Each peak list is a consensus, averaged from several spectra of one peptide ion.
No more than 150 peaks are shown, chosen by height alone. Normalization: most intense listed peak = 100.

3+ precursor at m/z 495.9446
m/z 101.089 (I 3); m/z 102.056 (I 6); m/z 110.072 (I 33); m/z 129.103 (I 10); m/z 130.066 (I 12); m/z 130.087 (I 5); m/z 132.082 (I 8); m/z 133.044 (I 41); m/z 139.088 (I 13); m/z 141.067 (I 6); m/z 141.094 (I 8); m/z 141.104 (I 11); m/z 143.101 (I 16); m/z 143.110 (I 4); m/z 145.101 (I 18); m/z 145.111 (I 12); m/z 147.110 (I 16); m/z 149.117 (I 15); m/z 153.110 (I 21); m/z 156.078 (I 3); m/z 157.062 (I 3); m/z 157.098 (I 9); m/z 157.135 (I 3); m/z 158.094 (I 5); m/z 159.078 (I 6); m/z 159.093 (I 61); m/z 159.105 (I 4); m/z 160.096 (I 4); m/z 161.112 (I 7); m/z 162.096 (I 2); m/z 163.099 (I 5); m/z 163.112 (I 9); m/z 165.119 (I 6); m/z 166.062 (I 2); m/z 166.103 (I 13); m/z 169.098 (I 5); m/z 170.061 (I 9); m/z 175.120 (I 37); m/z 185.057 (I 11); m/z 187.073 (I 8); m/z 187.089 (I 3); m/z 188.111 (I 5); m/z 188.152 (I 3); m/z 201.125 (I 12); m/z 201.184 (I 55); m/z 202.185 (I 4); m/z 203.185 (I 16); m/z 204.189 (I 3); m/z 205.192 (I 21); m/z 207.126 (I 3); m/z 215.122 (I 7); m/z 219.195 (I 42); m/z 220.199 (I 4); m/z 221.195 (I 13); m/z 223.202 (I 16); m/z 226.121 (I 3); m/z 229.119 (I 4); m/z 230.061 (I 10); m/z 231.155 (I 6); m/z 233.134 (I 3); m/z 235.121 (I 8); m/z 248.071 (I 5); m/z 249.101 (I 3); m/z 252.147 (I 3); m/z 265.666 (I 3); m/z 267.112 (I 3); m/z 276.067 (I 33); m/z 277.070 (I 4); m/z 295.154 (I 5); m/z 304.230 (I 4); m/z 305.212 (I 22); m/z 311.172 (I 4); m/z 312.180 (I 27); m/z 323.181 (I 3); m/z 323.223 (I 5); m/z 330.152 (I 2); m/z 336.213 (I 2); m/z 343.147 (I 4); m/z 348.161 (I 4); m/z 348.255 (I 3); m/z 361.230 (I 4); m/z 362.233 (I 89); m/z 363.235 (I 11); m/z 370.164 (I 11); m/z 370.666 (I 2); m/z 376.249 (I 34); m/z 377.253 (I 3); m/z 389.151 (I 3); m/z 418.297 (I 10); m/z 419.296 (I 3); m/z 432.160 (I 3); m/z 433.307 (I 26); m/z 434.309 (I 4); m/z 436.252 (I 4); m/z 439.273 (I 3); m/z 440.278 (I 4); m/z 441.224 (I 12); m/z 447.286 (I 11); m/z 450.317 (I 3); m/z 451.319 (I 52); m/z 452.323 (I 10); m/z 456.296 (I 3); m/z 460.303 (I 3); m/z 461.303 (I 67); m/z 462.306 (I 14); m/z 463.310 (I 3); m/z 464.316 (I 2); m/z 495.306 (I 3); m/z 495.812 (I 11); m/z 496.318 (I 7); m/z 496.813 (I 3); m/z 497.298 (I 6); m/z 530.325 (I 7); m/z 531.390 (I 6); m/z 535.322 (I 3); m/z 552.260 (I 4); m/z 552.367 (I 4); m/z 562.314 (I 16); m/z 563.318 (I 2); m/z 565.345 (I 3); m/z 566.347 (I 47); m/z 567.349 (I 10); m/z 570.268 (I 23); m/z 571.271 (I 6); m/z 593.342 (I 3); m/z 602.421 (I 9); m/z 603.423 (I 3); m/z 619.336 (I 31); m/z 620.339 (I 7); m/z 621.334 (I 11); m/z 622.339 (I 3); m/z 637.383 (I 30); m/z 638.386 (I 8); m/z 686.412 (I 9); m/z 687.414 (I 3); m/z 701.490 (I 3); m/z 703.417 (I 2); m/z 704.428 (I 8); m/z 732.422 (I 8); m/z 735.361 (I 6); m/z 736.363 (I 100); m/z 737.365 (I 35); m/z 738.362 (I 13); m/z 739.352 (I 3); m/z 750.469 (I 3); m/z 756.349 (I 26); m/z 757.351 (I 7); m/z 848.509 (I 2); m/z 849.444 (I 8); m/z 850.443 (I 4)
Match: (itraq8)-GVC(cam)DLADK(itraq8)
Probability correct: 99%
Elemental formula: C49[13C]14H108N16[15N]2O20S | Calculated mass: 1484.8118 Da | Matched intensity: 35% | Cleavages seen: 7 of 7 | Species: Escherichia coli | Order not shown by the fragments: none
Peak identities:
133.04	Imm-C(cam)
305.21	cleaved tag
362.23	b1
363.24	b1 M+1
389.15	int. C(cam)DL
433.31	a2
434.31	a2 M+1
451.32	y1
452.32	y1 M+1
461.30	b2
462.31	b2 M+1
463.31	b2 M+2
566.35	y2
567.35	y2 M+1
593.34	a3
621.33	b3
622.34	b3 M+1
637.38	y3
638.39	y3 M+1
736.36	b4
737.37	b4 M+1
738.36	b4 M+2
750.47	y4
849.44	b5
850.44	b5 M+1

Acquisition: Biological source: Escherichia coli. MS/MS fragmentation: HCD.